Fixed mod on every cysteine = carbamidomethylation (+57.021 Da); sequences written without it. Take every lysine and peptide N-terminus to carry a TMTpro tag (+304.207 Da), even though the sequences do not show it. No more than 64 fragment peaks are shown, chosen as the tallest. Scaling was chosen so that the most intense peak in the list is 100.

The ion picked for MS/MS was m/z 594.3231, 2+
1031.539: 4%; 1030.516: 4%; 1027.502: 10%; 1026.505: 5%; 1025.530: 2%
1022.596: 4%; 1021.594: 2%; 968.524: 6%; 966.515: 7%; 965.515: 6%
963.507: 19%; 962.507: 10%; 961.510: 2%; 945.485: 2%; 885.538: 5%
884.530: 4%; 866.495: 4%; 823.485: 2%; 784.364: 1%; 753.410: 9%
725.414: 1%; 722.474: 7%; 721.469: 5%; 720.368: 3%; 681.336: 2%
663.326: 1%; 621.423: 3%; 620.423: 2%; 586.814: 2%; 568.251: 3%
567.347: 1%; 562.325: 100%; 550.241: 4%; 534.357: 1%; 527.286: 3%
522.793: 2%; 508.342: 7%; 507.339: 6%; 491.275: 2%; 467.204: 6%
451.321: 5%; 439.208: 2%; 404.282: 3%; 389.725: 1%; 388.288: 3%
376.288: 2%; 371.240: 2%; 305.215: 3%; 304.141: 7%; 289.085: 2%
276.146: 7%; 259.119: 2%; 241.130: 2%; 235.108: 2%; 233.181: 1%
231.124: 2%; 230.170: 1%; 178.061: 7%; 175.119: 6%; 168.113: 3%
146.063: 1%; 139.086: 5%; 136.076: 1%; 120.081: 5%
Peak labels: 175.119 y1, 784.364 y6, 404.282 b1, 567.347 b2, 753.410 b4, 866.495 b5, 371.240 y3-CH4SO, 720.368 y6-CH4SO, 376.288 a1, 725.414 a4, 562.325 precursor-CH4SO^2, 136.076 immonium Y, 305.215 intact tag
Candidate: VYGELM(+15.99)R [90%]
Mods: oxidation on M6
Calculated monoisotopic mass: 1186.6341 Da
Precursor mass error: -2.1 ppm
Bonds covered: 5 of 6
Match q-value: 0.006
From protein: Formin-binding protein 1-like (Fnbp1l, Q8K012)
Taxon: Mus musculus
Precursor neutral mass: 1186.632 Da

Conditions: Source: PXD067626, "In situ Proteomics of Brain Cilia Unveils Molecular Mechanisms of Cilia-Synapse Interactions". Sample: Mus musculus. Conditions of this sample: extract: streptavidin-enriched biotinylated proteins; fraction: fraction 5. Digestion of the proteins employed trypsin. Ions fragmented via HCD.